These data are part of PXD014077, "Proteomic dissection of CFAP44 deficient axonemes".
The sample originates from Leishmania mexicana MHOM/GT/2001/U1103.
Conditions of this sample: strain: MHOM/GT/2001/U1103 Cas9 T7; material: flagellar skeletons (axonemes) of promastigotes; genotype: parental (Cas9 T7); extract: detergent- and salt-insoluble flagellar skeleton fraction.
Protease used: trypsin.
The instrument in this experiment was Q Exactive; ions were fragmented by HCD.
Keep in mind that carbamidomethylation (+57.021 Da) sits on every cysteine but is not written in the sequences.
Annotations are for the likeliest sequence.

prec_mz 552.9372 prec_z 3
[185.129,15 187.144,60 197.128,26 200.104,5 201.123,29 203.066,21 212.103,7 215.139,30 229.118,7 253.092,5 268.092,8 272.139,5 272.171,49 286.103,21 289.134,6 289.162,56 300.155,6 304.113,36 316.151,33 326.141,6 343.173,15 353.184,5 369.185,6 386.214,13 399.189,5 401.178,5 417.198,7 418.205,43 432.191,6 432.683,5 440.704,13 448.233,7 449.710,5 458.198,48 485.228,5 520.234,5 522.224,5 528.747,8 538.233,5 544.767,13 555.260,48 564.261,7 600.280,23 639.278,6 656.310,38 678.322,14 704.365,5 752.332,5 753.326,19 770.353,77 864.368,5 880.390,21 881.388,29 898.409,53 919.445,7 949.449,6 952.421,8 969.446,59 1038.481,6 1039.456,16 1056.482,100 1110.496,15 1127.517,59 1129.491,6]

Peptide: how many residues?
Length: 15 residues.

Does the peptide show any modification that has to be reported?
Nope.

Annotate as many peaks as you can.
y2 = 289.162; y3 = 418.205; y4 = 555.260; y5 = 656.310; y6 = 770.353; y7 = 898.409; y7++ = 449.710; y8 = 969.446; y8++ = 485.228; y9 = 1056.482; y9++ = 528.747; y10 = 1127.517; y10++ = 564.261; y12++ = 678.322; b2 = 215.139; b4 = 417.198; y2-NH3 = 272.139; y3-NH3 = 401.178; y4-NH3 = 538.233; y5-NH3 = 639.278; y6-NH3 = 753.326; y7-NH3 = 881.388; y7-H2O++ = 440.704; y8-NH3 = 952.421; y9-H2O = 1038.481; y9-NH3 = 1039.456; y9-NH3++ = 520.234; y10-NH3 = 1110.496; b2-H2O = 197.128; b4-H2O = 399.189; a2 = 187.144; internal LA = 185.129; internal AQ = 200.104; internal DL-CO = 201.123; internal SD = 203.066; internal DL = 229.118; internal TSD-H2O = 286.103; internal DLA = 300.155; internal TSD = 304.113; internal SDL = 316.151

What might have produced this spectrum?
LTSDLASAQNTHENR
Estimated confidence: 99%

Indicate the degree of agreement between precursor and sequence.
m/z (calc) = 552.9361; error = +2.1 ppm.

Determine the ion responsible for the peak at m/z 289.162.
m/z 289.162: y2, the last 2 residues (NR), charge 1+.

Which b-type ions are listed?
b2 and b4.